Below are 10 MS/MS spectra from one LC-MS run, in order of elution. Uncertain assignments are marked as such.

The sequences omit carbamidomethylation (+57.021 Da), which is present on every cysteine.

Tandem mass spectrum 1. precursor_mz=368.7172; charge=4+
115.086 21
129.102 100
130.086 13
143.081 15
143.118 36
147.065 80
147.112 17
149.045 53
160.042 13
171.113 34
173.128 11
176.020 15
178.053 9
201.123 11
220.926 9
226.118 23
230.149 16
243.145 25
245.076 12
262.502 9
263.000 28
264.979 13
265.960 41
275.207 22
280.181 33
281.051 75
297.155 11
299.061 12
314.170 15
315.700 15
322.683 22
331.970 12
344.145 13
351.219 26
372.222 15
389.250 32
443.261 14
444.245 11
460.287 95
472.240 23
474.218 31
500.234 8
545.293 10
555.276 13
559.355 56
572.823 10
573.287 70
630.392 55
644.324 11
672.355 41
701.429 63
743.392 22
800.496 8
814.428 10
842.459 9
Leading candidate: VTKEDVVAAVANKK
Confidence: very high, 99%
Peak assignments:
int(AA-CO): 115.086
y1-H2O: 129.102
y1-NH3: 130.086
int(AA): 143.081
int(VA-CO): 143.118
y1: 147.112
int(VA): 171.113
a2: 173.128
b2: 201.123
int(TK): 230.149
int(NK): 243.145
int(ED): 245.076
y2: 275.207
y5²⁺: 280.181
int(DVV): 314.170
y6²⁺: 315.700
int(EDV): 344.145
y7²⁺: 351.219
y3-NH3: 372.222
y3: 389.250
y4-NH3: 443.261
y4: 460.287
int(KEDV): 472.240
int(TKED): 474.218
a5: 545.293
b5-H2O: 555.276
y5: 559.355
b5: 573.287
y6: 630.392
b6: 672.355
y7: 701.429
y8: 800.496
b8: 842.459

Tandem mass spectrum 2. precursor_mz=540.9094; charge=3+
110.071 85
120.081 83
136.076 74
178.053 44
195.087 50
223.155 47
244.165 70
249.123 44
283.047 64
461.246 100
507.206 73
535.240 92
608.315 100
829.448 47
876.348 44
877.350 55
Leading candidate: [-17.0265]-QRSDSFGDHFSQAR
Confidence: low, 60%
Peak assignments:
Imm-H: 110.071
Imm-F: 120.081
y4: 461.246
b9²⁺: 507.206
precursor-NH3³⁺: 535.240
y5: 608.315
b8: 876.348

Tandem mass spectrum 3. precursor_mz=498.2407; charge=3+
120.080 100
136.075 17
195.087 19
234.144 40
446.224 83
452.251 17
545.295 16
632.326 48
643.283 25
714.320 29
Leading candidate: GHYDGLAFSVPDSK
Confidence: very high, 99%
Peak assignments:
Imm-F: 120.080
Imm-Y: 136.075
b2: 195.087
y2: 234.144
y4: 446.224
y5: 545.295
y6: 632.326
b6: 643.283
b7: 714.320

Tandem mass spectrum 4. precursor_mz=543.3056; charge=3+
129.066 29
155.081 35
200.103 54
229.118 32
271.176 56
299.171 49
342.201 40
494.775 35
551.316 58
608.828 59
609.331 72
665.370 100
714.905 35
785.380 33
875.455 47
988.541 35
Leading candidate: AGAVIDILADKEGTVR
Confidence: high, 90%
Peak assignments:
b2: 129.066
b3: 200.103
int(ID): 229.118
a4: 271.176
b4: 299.171
int(IDI): 342.201
y9²⁺: 494.775
y10²⁺: 551.316
y11²⁺: 608.828
y11²⁺+i: 609.331
y12²⁺: 665.370
y13²⁺: 714.905
y8: 875.455
y9: 988.541

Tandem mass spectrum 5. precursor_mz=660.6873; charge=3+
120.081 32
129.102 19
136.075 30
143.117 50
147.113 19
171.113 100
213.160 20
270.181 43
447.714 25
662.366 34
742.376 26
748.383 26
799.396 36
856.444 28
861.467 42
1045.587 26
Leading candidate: VAVLNYQM[+15.9949]ALLESDAAKK
Confidence: high, 90%
Peak assignments:
y1-H2O: 129.102
Imm-Y: 136.075
a2: 143.117
y1: 147.113
b2: 171.113
int(VL): 213.160
b3: 270.181
y13²⁺: 742.376
y7: 748.383
y14²⁺: 799.396
y8: 861.467
y10: 1045.587

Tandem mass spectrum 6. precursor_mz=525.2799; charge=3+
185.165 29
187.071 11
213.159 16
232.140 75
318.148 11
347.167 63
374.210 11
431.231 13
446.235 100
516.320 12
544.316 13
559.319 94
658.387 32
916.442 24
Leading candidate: LIM[+15.9949]GLADGEVLVDGR
Confidence: very high, 99%
Peak assignments:
int(VL-CO): 185.165
int(AD): 187.071
int(VL): 213.159
y2: 232.140
int(IM[+15.9949]G): 318.148
y3: 347.167
b3: 374.210
b4: 431.231
y4: 446.235
a5: 516.320
b5: 544.316
y5: 559.319
y6: 658.387
b9: 916.442

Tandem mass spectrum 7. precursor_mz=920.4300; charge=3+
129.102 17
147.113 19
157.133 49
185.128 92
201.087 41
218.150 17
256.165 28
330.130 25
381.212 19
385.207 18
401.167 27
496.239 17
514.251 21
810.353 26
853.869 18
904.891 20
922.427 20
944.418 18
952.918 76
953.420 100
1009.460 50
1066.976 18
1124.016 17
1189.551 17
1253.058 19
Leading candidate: LAAEELDLPTSPYHFADTYEDYAK
Confidence: very high, 99%
Peak assignments:
y1-H2O: 129.102
y1: 147.113
a2: 157.133
b2: 185.128
int(AE): 201.087
y2: 218.150
b3: 256.165
int(AEE): 330.130
y3: 381.212
b4: 385.207
int(AAEE): 401.167
y4: 496.239
b5: 514.251
y13²⁺: 810.353
y14²⁺: 853.869
y16²⁺: 952.918
y16²⁺+i: 953.420
y17²⁺: 1009.460
y18²⁺: 1066.976

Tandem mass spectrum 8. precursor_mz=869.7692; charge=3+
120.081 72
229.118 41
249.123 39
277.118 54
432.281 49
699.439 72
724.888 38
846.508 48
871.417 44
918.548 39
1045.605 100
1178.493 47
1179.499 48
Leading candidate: FEAEKDNASADIGDVGAAFGPIALTK
Confidence: low, 60%
Peak assignments:
Imm-F: 120.081
int(DI): 229.118
a2: 249.123
b2: 277.118
y4: 432.281
y7: 699.439
y8: 846.508
y11: 1045.605
b11: 1178.493
b11+i: 1179.499

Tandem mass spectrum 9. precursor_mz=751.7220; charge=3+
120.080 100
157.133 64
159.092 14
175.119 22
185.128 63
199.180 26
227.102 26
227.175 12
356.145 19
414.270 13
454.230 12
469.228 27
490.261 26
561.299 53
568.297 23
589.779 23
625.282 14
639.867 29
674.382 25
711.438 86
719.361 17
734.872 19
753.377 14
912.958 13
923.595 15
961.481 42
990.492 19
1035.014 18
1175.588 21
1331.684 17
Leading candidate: ALFPNELHGVSVDEAIASVER
Confidence: very high, 99%
Peak assignments:
Imm-F: 120.080
a2: 157.133
y1: 175.119
b2: 185.128
int(PNEL): 454.230
y4: 490.261
y5: 561.299
y6: 674.382
y14²⁺: 734.872
y17²⁺: 912.958
y18²⁺: 961.481
y19²⁺: 1035.014
y11: 1175.588
y13: 1331.684

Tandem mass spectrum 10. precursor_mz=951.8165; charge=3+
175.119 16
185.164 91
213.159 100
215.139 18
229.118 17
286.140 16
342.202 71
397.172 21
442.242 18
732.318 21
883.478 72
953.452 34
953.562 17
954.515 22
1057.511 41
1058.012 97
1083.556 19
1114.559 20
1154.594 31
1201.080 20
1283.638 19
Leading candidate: IVEIGDLPLYNEDVEAEAPPEAWKR
Confidence: high, 90%
Peak assignments:
y1: 175.119
a2: 185.164
b2: 213.159
int(VE): 229.118
int(IGD): 286.140
b3: 342.202
y7²⁺: 442.242
int(PLYNED): 732.318
y7: 883.478
y8: 954.515
y18²⁺: 1057.511
y18²⁺+i: 1058.012
y9: 1083.556
y10: 1154.594
y11: 1283.638

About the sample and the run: The sample: material: biological traces on historical clothing; extract: SDS-PAGE single band, trypsin digest. Protein cleavage by trypsin. Source instrument: Orbitrap Astral.